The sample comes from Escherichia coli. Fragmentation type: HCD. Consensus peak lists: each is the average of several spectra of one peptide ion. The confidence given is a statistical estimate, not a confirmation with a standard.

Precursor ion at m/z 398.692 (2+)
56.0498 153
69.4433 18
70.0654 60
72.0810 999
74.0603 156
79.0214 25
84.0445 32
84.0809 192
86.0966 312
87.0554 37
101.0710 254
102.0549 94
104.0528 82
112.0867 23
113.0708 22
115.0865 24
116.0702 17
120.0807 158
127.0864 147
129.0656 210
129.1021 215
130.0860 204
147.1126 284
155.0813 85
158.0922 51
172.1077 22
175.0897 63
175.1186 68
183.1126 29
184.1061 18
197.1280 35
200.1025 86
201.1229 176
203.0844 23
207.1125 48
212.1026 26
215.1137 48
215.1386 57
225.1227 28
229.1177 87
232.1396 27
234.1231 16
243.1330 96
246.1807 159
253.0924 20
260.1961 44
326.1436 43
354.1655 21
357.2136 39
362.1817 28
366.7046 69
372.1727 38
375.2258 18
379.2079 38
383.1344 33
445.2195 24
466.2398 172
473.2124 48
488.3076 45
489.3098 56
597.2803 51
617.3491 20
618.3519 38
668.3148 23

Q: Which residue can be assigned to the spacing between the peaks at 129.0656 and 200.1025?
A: Subtraction gives 71.0369, which matches the residue mass of alanine (A) (71.0371).

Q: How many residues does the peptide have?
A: 8 amino acid residues.

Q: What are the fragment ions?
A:
101.0710 → a2
104.0528 → M immonium
112.0867 → R-NH3 immonium
120.0807 → F immonium
129.0656 → b2
158.0922 → y1-NH3
172.1077 → a3
175.1186 → y1
200.1025 → b3
215.1137 → y2-NH3
232.1396 → y2
362.1817 → y3-NH3
379.2079 → y3
466.2398 → y4
597.2803 → y5
668.3148 → y6

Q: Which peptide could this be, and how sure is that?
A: GAAMSFGR
P(correct): 99%

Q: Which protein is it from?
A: Formate acetyltransferase 1 (pflB, P09373), residues 272 to 279.

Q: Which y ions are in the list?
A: y1, y2, y3, y4, y5 and y6.